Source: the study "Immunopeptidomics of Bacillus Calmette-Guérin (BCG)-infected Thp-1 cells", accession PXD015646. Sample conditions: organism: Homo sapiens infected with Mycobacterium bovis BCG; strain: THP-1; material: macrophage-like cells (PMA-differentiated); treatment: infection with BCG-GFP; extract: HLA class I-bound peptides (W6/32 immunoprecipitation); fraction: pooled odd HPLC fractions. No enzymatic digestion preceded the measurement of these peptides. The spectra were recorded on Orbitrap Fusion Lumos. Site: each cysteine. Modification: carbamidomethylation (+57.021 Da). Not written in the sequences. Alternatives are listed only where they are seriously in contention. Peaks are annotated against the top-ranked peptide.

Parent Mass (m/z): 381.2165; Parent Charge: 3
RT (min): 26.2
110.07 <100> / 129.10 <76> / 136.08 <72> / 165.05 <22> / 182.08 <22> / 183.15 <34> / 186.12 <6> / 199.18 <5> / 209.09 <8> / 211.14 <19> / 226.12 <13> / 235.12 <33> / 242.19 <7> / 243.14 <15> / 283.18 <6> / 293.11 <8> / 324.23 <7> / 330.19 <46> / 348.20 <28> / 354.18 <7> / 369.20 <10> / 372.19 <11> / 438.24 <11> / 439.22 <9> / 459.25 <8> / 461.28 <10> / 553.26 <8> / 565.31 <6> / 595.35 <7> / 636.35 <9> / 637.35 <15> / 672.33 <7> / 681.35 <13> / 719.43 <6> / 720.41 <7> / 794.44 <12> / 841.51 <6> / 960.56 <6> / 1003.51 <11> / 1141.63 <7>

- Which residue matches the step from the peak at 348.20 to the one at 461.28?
  A difference of 113.08 is observed; it matches leucine or isoleucine (L/I), residue mass 113.08.

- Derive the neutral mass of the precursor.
  From (m/z − 1.00728) × 3 we get 1140.628 Da.

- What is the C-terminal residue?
  Tyrosine, symbol Y.

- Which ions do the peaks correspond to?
  182.08 y_1, 439.22 y_3, 553.26 y_4, 681.35 y_5, 794.44 y_6, 235.12 b_2, 348.20 b_3, 461.28 b_4, 960.56 b_8, 293.11 y_2-H2O, 330.19 b_3-H2O, 1141.63 precursor, 183.15 internal PI-CO, 211.14 internal PI, 242.19 internal LK, 243.14 internal KN, 324.23 internal PIL, 354.18 internal NKE-H2O, 372.19 internal NKE, 110.07 H immonium, 136.08 Y immonium

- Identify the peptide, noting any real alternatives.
  HPILKNKEY
Match confidence: secure, 99%
Close rivals: none

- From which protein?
  Pecanex-like protein 2 (PCNX2, A6NKB5, Homo sapiens), residues 1158 to 1166.

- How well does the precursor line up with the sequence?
  We calculate m/z 381.2170, so the error is -1.3 ppm.

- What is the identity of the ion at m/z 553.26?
  The identity of the m/z 553.26 peak is y_4: the last 4 residues (NKEY), charge 1+.

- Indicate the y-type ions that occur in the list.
  y1, y3, y4, y5 and y6.